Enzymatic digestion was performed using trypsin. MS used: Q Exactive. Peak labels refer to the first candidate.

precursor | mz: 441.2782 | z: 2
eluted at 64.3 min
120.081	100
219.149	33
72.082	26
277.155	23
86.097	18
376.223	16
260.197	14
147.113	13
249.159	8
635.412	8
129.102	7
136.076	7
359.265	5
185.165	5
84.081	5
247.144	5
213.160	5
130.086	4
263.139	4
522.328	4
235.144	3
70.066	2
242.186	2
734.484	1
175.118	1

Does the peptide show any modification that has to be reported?
None.

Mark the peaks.
- 147.113: y1 +K
- 260.197: y2 +I
- 359.265: y3 +V
- 522.328: y4 +Y
- 635.412: y5 +L
- 734.484: y6 +V
- 247.144: b2 +FV
- 129.102: y1-H2O
- 130.086: y1-NH3
- 242.186: y2-H2O
- 219.149: a2
- 185.165: VL-CO internal
- 213.160: VL internal
- 235.144: YV-CO internal
- 249.159: LY-CO internal
- 263.139: YV internal
- 277.155: LY internal
- 376.223: VLY internal
- 72.082: Imm-V
- 84.081: Imm-K-NH3
- 86.097: Imm-L/I
- 120.081: Imm-F
- 136.076: Imm-Y

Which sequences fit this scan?
FVLYVIK, 99%

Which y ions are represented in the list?
y1, y2, y3, y4, y5 and y6.

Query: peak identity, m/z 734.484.
Ion: y6. m/z: 734.484. Corresponds to the last 6 residues (VLYVIK), charge 1+.

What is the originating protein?
Appr-1-p processing enzyme family protein (At1g69340, Q94JV1), residues 430 to 436 (not unique: other genes encoding it, 2).

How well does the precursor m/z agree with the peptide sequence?
By calculation the m/z is 441.2784, which means an error of -0.4 ppm.